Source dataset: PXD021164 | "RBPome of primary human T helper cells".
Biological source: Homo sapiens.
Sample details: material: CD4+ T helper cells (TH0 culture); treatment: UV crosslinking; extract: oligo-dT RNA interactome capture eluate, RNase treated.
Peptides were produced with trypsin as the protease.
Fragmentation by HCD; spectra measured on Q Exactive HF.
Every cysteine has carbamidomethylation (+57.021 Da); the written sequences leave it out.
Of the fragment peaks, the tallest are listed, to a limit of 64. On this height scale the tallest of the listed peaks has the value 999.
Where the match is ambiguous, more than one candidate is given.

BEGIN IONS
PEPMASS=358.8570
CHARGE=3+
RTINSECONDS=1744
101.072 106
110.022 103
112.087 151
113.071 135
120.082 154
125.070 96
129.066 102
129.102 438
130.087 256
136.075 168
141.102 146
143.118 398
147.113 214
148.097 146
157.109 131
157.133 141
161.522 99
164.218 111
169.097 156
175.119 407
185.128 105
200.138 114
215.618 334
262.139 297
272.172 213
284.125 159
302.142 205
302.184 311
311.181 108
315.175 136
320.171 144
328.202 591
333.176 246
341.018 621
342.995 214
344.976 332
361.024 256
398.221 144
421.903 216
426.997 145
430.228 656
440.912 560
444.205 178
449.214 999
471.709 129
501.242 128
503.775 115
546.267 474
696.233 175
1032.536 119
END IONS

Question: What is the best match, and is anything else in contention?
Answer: RYEPVPADK [0.99]

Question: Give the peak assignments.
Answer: {"Imm-R-17": 112.09, "y1-18": 129.10, "y1-17": 130.09, "Imm-Y": 136.08, "y1": 147.11, "y4^2": 215.62, "y2": 262.14, "int PAD": 284.13, "b2": 320.17, "y3": 333.18, "y4": 430.23, "b3": 449.21, "b4": 546.27}

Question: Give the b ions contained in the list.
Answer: b2, b3 and b4.